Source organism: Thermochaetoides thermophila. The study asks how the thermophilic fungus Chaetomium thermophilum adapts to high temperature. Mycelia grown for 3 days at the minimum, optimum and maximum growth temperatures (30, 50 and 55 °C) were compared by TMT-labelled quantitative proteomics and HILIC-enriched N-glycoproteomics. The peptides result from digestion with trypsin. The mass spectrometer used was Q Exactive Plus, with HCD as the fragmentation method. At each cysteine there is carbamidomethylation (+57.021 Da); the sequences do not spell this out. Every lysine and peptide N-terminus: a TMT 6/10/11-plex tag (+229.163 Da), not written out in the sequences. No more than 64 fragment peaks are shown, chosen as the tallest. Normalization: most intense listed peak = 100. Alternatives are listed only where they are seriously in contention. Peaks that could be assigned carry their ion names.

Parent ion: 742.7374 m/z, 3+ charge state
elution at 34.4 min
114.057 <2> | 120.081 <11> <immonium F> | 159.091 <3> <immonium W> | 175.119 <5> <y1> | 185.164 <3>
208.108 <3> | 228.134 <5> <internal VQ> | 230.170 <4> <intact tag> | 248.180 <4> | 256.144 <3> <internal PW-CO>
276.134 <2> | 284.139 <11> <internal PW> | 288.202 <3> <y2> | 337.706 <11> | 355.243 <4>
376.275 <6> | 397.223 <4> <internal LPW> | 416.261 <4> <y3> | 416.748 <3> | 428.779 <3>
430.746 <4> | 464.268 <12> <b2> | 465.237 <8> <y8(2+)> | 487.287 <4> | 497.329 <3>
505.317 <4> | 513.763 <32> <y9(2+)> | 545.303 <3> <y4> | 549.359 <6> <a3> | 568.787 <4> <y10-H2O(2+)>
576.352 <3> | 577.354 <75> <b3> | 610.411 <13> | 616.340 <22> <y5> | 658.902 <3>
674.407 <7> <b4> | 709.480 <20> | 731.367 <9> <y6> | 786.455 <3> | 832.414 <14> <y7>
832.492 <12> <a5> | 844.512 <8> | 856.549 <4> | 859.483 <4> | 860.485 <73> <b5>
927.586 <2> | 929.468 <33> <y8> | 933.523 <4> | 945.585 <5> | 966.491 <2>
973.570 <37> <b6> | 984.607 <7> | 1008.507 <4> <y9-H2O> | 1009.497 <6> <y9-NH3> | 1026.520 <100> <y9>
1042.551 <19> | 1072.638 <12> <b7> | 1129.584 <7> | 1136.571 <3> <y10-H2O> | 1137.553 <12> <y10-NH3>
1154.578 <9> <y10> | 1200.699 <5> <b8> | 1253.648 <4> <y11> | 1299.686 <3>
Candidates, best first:
  SFLPWLVQPPTDAEQLR (prob. 0.99)
Modifications: only the fixed ones
Elemental formula: C101[13C]4H161N24[15N]O28
Calculated mass: 2225.2047 Da
Error: -6.5 ppm
Explained intensity: 77%
Bonds covered: 15 of 16
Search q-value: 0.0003
Protein: Eliminates the production of nonsense-containing-like protein (CTHT_0062910, G0SE91)
Taxon: Chaetomium thermophilum
Order taken from the database: S1-F2
Likely also present: APVLVFAGLSPITQEGELR [z=3] - b3 at 497.329; b4 at 610.411; b5 at 709.480; b6 at 856.549; b7 at 927.586; b8 at 984.607; y9 at 1042.551; y10 at 1129.584; y12 at 1299.686